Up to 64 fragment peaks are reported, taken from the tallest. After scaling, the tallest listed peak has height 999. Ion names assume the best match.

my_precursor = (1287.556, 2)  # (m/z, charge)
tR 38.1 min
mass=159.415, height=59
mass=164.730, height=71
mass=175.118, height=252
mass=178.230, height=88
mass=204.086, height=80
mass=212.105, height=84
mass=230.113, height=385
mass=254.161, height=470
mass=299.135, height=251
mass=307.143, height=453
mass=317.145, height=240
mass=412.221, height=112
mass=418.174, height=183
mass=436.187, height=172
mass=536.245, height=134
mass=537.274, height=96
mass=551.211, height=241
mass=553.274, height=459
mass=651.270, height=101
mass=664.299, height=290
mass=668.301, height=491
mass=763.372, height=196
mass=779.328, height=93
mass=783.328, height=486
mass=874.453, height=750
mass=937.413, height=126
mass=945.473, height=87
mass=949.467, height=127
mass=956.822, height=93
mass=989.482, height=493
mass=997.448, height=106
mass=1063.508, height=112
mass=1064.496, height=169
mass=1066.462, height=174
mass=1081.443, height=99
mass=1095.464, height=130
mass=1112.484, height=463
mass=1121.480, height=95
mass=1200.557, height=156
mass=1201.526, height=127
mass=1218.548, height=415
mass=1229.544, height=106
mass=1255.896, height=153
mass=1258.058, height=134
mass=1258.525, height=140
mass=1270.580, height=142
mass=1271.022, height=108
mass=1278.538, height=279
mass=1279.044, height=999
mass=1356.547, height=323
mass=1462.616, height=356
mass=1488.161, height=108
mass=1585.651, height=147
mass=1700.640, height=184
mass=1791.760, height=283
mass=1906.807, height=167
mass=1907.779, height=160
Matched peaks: 175.118 (y1), 874.453 (y7), 989.482 (y8), 1218.548 (y10), 1462.616 (y12), 1791.760 (y15), 1906.807 (y16), 254.161 (b2), 553.274 (b5), 668.301 (b6), 783.328 (b7), 997.448 (b9), 1112.484 (b10), 1356.547 (b12), 1700.640 (b15), 1200.557 (y10-H2O), 1201.526 (y10-NH3), 536.245 (b5-NH3), 651.270 (b6-NH3), 1095.464 (b10-NH3), 1278.538 (p-H2O^2), 1279.044 (p-NH3^2)
Matches:
1. RPSPDDDLTDEDNDDMQLQAQR (confidence 0.90)
PTMs: none; Molecular formula: C101H160N32O45S; Theoretical neutral mass: 2573.0936 Da; Share of listed intensity explained: 59%; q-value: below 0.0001; Taxon: Mus musculus; Precursor neutral mass: 2573.097 Da; Stretches of unproven order: R1-P2, S3-D5, L8-T9, E11-D12, N13-D14, M16-Q21

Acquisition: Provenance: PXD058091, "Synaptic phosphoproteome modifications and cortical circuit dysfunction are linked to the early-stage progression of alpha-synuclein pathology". Derived from Mus musculus. Mice were injected in the cortex or striatum with mouse alpha-synuclein preformed fibrils (PFFs) or monomeric alpha-synuclein as control to model early synucleinopathy. Phosphoproteomics of sensorimotor cortex homogenates 3 months post-injection compares PFF- versus monomer-injected animals for each injection site. Conditions of this sample: strain: C57; material: sensorimotor cortex homogenate; treatment: alpha-synuclein preformed fibrils; time: 3 months post-injection; extract: phosphopeptide enrichment (PolyMAC). The proteins were cleaved with trypsin. Acquired on Orbitrap Fusion Lumos with HCD.